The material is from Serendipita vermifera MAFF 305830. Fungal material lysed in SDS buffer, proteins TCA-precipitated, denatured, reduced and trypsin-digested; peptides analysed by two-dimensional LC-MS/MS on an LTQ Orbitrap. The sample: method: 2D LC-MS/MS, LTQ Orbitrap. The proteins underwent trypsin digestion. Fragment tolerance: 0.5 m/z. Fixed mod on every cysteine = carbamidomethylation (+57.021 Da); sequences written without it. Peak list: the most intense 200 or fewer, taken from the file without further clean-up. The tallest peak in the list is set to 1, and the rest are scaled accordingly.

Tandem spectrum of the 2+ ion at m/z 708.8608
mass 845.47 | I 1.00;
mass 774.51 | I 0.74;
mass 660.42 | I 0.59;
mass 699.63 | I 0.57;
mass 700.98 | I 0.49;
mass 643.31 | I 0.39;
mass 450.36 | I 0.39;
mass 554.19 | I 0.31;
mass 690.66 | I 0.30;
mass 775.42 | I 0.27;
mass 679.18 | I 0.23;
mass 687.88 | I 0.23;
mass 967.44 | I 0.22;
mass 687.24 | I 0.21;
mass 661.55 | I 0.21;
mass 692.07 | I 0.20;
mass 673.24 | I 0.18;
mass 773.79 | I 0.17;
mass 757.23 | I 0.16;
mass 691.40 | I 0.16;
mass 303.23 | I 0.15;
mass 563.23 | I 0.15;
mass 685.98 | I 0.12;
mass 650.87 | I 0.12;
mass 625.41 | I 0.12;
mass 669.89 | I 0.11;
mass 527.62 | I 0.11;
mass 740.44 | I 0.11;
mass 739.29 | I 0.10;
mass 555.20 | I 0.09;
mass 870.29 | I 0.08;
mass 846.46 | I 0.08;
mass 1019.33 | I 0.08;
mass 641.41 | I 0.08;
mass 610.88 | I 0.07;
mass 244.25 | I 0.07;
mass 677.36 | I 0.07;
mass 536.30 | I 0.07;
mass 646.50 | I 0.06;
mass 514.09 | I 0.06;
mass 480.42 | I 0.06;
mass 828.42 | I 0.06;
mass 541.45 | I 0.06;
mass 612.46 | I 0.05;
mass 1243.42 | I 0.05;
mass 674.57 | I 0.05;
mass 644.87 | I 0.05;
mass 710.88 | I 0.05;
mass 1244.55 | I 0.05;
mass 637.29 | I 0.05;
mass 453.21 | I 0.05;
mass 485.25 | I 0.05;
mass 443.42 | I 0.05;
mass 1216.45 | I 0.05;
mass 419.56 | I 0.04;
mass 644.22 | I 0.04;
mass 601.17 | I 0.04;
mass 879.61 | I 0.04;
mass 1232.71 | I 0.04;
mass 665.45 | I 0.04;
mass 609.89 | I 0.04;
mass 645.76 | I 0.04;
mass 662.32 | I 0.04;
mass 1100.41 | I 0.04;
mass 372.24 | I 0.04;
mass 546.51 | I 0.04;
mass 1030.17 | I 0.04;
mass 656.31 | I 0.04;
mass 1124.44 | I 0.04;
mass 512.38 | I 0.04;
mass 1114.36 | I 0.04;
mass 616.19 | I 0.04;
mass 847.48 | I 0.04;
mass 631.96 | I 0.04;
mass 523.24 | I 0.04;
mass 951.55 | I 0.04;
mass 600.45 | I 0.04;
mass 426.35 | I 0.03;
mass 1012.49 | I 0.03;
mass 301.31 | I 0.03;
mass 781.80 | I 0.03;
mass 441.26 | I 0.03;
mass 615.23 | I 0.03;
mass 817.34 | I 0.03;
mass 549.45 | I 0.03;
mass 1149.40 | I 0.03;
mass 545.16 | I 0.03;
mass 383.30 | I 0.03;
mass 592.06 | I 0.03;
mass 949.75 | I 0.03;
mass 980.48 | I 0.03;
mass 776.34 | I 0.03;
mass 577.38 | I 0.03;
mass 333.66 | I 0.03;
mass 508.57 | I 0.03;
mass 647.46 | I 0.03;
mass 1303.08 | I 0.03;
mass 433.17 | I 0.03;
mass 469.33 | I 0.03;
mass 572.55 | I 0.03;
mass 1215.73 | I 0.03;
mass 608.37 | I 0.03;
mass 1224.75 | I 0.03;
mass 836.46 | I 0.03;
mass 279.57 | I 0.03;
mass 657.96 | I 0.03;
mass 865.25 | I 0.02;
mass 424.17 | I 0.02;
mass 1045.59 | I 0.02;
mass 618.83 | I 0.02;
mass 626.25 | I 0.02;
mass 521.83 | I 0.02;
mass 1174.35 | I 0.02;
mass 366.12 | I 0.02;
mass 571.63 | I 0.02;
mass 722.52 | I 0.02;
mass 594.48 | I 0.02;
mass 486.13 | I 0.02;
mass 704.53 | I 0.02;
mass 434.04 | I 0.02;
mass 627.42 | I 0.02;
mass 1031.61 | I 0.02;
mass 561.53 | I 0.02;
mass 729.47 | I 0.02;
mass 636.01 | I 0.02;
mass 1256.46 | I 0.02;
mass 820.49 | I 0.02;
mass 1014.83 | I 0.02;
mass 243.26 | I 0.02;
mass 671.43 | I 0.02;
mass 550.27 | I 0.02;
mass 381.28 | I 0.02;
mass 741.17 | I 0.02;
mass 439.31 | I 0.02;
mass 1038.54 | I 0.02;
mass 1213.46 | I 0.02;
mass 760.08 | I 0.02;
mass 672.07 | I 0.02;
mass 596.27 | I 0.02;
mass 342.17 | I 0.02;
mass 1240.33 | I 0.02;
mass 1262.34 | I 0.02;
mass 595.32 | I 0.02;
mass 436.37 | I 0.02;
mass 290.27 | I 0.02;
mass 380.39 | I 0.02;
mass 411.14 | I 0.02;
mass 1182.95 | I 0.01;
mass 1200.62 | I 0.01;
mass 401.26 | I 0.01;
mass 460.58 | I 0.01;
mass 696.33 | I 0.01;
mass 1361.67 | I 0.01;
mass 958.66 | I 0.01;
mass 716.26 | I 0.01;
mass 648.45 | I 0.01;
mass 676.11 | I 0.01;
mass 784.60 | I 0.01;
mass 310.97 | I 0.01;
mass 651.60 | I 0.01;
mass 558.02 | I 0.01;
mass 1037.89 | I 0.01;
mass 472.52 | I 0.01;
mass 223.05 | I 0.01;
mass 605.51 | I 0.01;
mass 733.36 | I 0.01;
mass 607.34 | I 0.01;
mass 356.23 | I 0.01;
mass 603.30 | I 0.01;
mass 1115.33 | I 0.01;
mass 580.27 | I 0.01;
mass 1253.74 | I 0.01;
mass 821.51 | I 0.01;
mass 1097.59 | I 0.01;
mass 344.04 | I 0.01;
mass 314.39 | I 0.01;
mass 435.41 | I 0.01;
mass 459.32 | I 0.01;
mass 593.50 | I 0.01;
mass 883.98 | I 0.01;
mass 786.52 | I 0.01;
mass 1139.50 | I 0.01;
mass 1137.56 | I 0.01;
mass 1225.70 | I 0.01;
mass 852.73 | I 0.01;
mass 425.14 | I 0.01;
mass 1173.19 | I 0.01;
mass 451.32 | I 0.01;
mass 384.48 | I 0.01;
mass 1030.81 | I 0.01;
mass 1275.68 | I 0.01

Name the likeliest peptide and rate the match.
ELESIANPIM[+15.9949]QR
How sure: 99%

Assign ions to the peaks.
303.23 y2+, 372.24 b3+, 441.26 b4-H2O+, 450.36 y3+, 451.32 y3+ iso1, 554.19 b5-H2O+, 555.20 b5-H2O+ iso1, 563.23 y4+, 625.41 b6-H2O+, 626.25 b6-H2O+ iso1, 643.31 b6+, 644.22 b6+ iso1, 660.42 y5+, 661.55 y5+ iso1, 699.63 p-H2O++, 739.29 b7-H2O+, 740.44 b7-NH3+, 757.23 b7+, 774.51 y6+, 775.42 y6+ iso1, 828.42 y7-NH3+, 836.46 b8-H2O+, 845.47 y7+, 846.46 y7+ iso1, 967.44 b9+, 1045.59 y9+

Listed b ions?
b3, b6, b7 and b9.

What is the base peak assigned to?
The signal at m/z 845.47 is annotated y7+: the last 7 residues (ANPIMQR), charge 1+.

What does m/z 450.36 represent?
Identity of m/z 450.36: y3+ - the last 3 residues (MQR), charge 1+.